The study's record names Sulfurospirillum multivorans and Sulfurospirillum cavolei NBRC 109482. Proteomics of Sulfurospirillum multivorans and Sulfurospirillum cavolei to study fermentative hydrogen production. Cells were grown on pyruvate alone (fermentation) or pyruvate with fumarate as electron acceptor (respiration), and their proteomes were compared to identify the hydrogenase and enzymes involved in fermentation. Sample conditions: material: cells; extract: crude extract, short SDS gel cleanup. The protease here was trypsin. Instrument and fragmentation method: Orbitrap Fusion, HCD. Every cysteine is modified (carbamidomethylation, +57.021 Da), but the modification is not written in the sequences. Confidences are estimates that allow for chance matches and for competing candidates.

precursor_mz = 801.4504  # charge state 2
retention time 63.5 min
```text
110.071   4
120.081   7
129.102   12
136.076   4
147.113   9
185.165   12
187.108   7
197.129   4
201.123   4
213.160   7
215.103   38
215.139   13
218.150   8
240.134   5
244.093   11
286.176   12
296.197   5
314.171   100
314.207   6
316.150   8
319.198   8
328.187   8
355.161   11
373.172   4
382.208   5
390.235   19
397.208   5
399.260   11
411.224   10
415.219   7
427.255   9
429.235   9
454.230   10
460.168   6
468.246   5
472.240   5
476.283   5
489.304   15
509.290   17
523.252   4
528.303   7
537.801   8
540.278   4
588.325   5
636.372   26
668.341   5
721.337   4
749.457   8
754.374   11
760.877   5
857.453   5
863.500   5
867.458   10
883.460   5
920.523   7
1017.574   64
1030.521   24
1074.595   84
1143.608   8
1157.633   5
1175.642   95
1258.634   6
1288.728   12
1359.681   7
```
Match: VDVITGPGNIFVATAK
Confidence: 99%
Theoretical neutral mass: 1600.8825 Da | Share of listed intensity explained: 77% | Bonds covered: 14 of 15 | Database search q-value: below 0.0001 | Order not fixed by the main ion series: V1-D2
Ions assigned:
147.113 → y1
218.150 → y2
319.198 → y3
390.235 → y4
489.304 → y5
636.372 → y6
749.457 → y7
863.500 → y8
920.523 → y9
1017.574 → y10
509.290 → y10++
1074.595 → y11
537.801 → y11++
1175.642 → y12
588.325 → y12++
1288.728 → y13
215.103 → b2
314.171 → b3
427.255 → b4
528.303 → b5
129.102 → y1-H2O
201.123 → y2-NH3
1157.633 → y12-H2O
187.108 → a2
286.176 → a3
399.260 → a4
185.165 → internal VI-CO
197.129 → internal IT-H2O
213.160 → internal VI
215.139 → internal IT
296.197 → internal VIT-H2O
314.207 → internal VIT
328.187 → internal DVI
382.208 → internal PGNI
429.235 → internal DVIT
120.081 → immonium F